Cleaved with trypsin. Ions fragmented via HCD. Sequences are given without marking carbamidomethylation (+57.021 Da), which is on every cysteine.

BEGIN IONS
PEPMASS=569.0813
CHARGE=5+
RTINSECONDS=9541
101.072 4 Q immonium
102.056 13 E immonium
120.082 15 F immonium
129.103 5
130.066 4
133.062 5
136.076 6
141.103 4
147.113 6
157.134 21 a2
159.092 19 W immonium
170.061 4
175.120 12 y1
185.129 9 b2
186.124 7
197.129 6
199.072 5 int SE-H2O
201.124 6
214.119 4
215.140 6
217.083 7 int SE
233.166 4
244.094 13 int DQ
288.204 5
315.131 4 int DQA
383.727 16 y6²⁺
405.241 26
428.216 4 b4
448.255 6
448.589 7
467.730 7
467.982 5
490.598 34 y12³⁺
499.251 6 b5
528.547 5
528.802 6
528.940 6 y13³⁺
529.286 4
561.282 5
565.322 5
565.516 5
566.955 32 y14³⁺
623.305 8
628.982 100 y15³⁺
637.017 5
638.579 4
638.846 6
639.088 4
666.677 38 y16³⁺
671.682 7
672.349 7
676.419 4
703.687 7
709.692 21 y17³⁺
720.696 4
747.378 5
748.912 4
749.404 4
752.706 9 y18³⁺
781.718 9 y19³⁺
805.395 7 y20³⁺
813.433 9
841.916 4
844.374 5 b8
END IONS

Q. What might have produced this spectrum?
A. ALDQASEEIWNDFREAAEAHRQVR
Assignment confidence: 0.99

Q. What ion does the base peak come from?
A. At m/z 628.982: y15³⁺, corresponding to the last 15 residues (WNDFREAAEAHRQVR), charge 3+.

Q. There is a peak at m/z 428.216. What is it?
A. The ion b4 accounts for m/z 428.216: the first 4 residues (ALDQ), charge 1+.

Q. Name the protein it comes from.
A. Methionine aminopeptidase 2 (METAP2, P50579), residues 157 to 180.